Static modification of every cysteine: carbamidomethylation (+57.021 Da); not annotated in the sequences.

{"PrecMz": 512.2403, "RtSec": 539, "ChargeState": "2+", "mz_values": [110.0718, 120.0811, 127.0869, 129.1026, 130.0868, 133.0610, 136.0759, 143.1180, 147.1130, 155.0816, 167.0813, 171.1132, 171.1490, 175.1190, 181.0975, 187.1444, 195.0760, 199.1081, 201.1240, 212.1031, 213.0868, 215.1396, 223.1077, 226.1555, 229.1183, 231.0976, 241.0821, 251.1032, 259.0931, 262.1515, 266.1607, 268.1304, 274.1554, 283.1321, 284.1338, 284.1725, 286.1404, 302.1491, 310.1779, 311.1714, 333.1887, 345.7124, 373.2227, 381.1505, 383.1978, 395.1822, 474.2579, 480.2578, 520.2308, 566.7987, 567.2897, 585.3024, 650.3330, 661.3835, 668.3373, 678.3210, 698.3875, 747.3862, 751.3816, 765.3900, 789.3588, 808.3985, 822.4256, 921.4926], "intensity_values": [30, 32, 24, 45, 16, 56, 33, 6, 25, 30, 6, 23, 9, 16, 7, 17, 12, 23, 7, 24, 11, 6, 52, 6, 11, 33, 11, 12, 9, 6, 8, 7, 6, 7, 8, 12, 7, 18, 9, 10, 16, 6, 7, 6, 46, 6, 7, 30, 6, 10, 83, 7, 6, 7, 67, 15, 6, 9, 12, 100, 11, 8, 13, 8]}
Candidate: EEPTSFASR
Assignment confidence: very strong
Modifications: none; Elemental formula: C43H66N12O17; Theoretical neutral mass: 1022.4669 Da; Matched intensity: 41%; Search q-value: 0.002; Species: Saccharomyces cerevisiae; Stretches of unproven order: none
Fragment annotation: [(120.0811, "imm F"), (175.1190, "y1"), (231.0976, "a2"), (241.0821, "b2-H2O"), (259.0931, "b2"), (262.1515, "y2"), (268.1304, "internal PTS-H2O"), (286.1404, "internal PTS"), (333.1887, "y3"), (383.1978, "y7++"), (480.2578, "y4"), (567.2897, "y5"), (650.3330, "y6-H2O"), (668.3373, "y6"), (747.3862, "y7-H2O"), (765.3900, "y7")]

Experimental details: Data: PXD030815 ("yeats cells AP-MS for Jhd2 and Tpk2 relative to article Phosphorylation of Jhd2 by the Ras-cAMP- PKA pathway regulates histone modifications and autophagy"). The sample comes from Saccharomyces cerevisiae. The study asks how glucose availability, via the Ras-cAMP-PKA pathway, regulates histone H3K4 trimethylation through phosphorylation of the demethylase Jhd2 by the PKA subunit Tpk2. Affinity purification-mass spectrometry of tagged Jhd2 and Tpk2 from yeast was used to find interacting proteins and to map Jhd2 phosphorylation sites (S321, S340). Recorded for this sample: material: affinity-purified protein complexes from cell lysate; medium: YPD rich medium; time: grown to OD600 1.0; extract: anti-FLAG or IgG bead affinity purification, on-bead trypsin digest. The digesting enzyme was trypsin. Peptides were fragmented with HCD and the spectra were recorded on Q Exactive HF.